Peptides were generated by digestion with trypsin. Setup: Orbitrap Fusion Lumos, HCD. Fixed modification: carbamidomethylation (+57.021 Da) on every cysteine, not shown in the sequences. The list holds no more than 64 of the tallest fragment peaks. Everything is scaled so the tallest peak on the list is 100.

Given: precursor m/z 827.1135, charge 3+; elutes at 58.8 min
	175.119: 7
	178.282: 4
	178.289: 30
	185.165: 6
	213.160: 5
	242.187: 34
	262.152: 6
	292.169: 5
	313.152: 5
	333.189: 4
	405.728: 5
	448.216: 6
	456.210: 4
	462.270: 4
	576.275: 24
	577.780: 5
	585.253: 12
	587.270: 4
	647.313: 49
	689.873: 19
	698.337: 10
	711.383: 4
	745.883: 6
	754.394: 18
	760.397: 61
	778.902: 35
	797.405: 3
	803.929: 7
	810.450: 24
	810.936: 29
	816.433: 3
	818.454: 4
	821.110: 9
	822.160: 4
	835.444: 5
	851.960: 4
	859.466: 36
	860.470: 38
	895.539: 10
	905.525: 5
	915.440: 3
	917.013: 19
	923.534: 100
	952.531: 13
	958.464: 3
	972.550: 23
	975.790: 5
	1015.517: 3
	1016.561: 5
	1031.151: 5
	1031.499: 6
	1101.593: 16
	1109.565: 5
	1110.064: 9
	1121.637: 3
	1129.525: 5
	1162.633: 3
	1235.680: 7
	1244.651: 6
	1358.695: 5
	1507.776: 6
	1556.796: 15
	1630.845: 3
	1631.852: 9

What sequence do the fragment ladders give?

The precursor is at m/z 827.1135, its charge is 3+, and its neutral mass is 2478.319 Da.

y series (read from the C-terminus; start 19.018, water plus a proton):
y1 175.119: +156.101 = R
y2 262.152: +87.033 = S
y3 333.189: +71.037 = A
y4 448.216: +115.027 = D
y5 576.275: +128.059 = Q
y6 647.313: +71.038 = A
y7 760.397: +113.084 = L/I
y8 859.466: +99.069 = V
y9 972.550: +113.084 = L/I
y10 1101.593: +129.043 = E
y11 1244.651: +143.058 = E(+14.02)
y12 1358.695: +114.044 = N
y14 1556.796: +198.101 = possibly P + T
How far from the last y ion to MH+? 922.53 = a gap, not read here

The b series goes from the N-terminus, and its starting value is a proton (1.007):
b? 711.383: +710.376 = a gap, not read here
b? 810.450: +99.067 = V
b? 923.534: +113.084 = L/I
b? 1121.637: +198.103 = possibly P + T
b? 1235.680: +114.043 = N
b? 1507.776: +272.096 = a gap, not read here

From these steps alone: (710.376 Da)VL(198.103 Da)NE[Methyl]ELVLAQDASR. L stands for leucine or isoleucine, which have the same mass.

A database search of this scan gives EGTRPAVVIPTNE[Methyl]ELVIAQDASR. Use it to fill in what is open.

710.376 Da is EGTRPAV, whose residues add up to 710.371.
198.103 Da is PT, whose residues add up to 198.100.
Calculated mass 2478.308 Da; observed 2478.319 Da.

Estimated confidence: very likely
Labelled peaks: 923.534 b9 | 760.397 y7 | 647.313 y6 | 860.470 b16++ | 859.466 y8 | 778.902 y14++ | 810.936 b15++ | 576.275 y5 | 810.450 b8 | 972.550 y9 | 917.013 b17++ | 689.873 b13++ | 754.394 b14++ | 1101.593 y10 | 1556.796 y14 | 952.531 b18++ | 585.253 internal PTNE[Methyl]E | 698.337 internal PTNE[Methyl]EL | 895.539 a9 | 821.110 precursor-H2O+++ | 175.119 y1 | 1235.680 b12 | 448.216 y4 | 1244.651 y11 | 745.883 b14-NH3++ | 185.165 internal VI-CO | 262.152 y2 | 1507.776 b14 | 213.160 internal VI | 313.152 internal PTN | 835.444 y15++ | 405.728 b8++ | 1358.695 y12 | 905.525 b9-H2O | 1016.561 b19++ | 851.960 b16-NH3++ | 456.210 internal PTNE[Methyl] | 462.270 b9++ | 711.383 b7 | 333.189 y3 | 1121.637 b11